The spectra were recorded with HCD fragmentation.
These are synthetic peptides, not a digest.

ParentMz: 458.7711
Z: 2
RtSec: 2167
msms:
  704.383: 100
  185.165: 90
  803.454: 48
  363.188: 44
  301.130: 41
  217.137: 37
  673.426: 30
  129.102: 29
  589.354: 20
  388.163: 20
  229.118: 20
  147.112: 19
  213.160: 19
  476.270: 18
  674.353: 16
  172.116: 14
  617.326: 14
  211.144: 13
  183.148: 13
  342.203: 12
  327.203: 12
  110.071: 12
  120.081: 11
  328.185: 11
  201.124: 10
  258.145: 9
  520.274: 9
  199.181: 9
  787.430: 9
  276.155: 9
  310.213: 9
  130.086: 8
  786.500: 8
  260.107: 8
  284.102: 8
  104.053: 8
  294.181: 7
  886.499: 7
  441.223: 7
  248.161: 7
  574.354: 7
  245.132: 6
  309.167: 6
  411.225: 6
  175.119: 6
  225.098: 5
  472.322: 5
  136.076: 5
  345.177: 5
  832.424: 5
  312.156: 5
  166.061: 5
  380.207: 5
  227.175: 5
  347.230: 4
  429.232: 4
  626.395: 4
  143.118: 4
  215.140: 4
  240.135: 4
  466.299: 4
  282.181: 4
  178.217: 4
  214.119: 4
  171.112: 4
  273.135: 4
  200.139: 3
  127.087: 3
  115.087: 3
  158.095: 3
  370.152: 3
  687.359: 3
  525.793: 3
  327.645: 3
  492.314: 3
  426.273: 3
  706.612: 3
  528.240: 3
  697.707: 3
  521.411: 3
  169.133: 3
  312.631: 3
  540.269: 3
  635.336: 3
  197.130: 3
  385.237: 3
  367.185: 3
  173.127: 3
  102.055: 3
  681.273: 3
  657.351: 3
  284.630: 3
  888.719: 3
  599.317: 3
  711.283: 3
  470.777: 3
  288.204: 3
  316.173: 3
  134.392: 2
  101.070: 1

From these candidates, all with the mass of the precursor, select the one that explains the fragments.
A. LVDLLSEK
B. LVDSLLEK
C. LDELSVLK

A; LVDLLSEK. Matched fragment ions of the b and y series: 9 for A, 7 for B and 4 for C.

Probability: 0.99
Peaks accounted for:
mz,ion
704.383,y6
185.165,a2
803.454,y7
363.188,y3
129.102,y1-H2O
589.354,y5
147.112,y1
213.160,b2
476.270,y4
342.203,DLL internal
328.185,b3
258.145,y2-H2O
276.155,y2
130.086,y1-NH3
345.177,y3-H2O
429.232,DLLS internal
687.359,y6-NH3
102.055,imm. E